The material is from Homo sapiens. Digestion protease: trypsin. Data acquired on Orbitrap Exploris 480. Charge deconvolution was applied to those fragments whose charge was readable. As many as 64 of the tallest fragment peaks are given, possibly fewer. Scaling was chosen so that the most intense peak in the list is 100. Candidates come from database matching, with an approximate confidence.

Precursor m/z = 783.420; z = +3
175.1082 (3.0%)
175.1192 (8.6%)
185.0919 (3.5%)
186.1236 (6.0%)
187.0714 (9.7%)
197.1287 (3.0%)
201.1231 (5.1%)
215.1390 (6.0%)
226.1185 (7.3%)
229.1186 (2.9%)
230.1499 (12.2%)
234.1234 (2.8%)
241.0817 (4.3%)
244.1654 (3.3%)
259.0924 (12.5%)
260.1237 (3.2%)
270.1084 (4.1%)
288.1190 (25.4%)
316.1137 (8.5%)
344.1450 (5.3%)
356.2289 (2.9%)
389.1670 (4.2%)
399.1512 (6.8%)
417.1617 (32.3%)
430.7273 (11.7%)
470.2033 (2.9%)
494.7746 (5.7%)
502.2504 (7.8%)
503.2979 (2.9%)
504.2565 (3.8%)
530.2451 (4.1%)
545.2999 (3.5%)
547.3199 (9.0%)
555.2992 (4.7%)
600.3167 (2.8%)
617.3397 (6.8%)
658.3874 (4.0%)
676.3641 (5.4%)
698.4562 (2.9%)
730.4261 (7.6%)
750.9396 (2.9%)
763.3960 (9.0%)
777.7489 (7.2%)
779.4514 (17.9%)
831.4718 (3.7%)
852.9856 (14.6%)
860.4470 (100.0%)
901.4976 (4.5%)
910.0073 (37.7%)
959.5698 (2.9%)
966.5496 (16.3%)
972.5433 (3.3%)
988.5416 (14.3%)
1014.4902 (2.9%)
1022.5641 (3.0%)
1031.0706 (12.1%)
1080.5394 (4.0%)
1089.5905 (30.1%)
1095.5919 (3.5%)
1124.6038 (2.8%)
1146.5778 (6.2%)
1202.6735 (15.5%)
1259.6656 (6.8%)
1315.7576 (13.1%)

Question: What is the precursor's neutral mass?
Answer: It comes to 2347.238 Da, via (m/z − 1.00728) × 3.

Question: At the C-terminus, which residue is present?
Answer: Arginine (R).

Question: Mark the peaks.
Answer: {"860.45": "y8", "910.01": "y16(2+)", "417.16": "b4", "1089.59": "y10", "288.12": "b3", "779.45": "y14(2+)", "966.55": "y17(2+)", "1202.67": "y11", "852.99": "y15(2+)", "988.54": "y9", "1315.76": "y12", "259.09": "internal EE", "230.15": "internal TK", "1031.07": "y18(2+)", "430.73": "y8(2+)", "187.07": "internal GE", "547.32": "y5", "763.40": "y7", "175.12": "y1", "316.11": "internal GEE", "502.25": "a5", "777.75": "parent-17(3+)", "399.15": "b4-18", "1259.67": "b11", "1146.58": "b10", "186.12": "y3-18(2+)", "215.14": "internal IT", "494.77": "y9(2+)", "676.36": "y6", "901.50": "y16-17(2+)", "241.08": "internal EE-18", "389.17": "a4", "270.11": "b3-18", "530.25": "b5", "658.39": "y12(2+)", "504.26": "internal NFGK(cam)", "185.09": "internal PS", "1095.59": "y19(2+)", "545.30": "y10(2+)", "260.12": "a3", "197.13": "internal IT-18", "1022.56": "y18-17(2+)", "356.23": "internal GK(cam)L", "750.94": "y13(2+)", "503.30": "internal FGK(cam)L"}

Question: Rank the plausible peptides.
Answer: {"TGEEINFGK(cam)LITKPSEGTTLR": 0.90}

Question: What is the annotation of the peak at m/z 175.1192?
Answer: What appears at m/z 175.1192 is y1, namely the last residue (R), charge 1+.

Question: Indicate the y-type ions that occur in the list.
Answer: y1, y5, y6, y7, y8, y9, y10, y11, y12, y13, y14, y15, y16, y17, y18 and y19.

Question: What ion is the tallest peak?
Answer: Peak m/z 860.4470 -> y8: the last 8 residues (PSEGTTLR), charge 1+.